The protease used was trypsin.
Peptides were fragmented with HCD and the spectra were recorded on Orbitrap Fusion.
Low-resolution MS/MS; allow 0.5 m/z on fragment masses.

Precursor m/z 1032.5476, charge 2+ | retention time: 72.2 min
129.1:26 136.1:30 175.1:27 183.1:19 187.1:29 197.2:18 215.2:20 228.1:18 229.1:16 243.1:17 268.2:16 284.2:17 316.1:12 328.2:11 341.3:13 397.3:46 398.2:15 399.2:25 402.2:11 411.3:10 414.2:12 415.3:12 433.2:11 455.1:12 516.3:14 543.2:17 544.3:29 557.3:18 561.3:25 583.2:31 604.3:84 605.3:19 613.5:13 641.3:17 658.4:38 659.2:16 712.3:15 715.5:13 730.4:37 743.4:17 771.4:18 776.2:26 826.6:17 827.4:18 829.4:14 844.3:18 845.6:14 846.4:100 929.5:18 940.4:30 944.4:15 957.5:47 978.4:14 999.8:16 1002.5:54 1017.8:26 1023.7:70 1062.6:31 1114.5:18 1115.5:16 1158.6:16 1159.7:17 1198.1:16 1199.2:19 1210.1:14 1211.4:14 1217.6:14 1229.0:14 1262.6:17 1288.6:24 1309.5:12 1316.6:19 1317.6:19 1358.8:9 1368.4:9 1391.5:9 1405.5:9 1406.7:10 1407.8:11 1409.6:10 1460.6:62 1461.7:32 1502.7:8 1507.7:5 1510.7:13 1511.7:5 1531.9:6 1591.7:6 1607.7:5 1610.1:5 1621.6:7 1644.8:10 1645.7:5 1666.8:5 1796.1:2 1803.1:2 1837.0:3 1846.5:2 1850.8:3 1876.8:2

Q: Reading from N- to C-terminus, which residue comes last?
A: The residue is arginine (R).

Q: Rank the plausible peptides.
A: GRALGVTFFLPEGDAISASR
How sure: 99%

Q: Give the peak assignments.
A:
  175.1 y1
  197.2 b2-NH3
  268.2 b3-NH3
  316.1 y3-NH3
  402.2 y4-H2O
  455.1 b5
  516.3 y5-NH3
  604.3 y6
  605.3 y6 iso1
  776.2 y8
  1002.5 y10
  1023.7 parent-H2O++
  1062.6 b10
  1159.7 b11
  1262.6 y12
  1288.6 b12
  1409.6 y13
  1460.6 b14
  1461.7 b14 iso1
  1510.7 y14
  1511.7 y14 iso1
  1531.9 b15
  1591.7 y15-H2O
  1644.8 b16
  1645.7 b16 iso1
  1666.8 y16
  1803.1 b18
  1850.8 y18

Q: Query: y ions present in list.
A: y1, y6, y8, y10, y12, y13, y14, y16 and y18.

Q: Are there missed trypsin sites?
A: 1; cleavage was missed after R2.

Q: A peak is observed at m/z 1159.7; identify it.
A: At m/z 1159.7 the ion is b11, which denotes the first 11 residues (GRALGVTFFLP), charge 1+.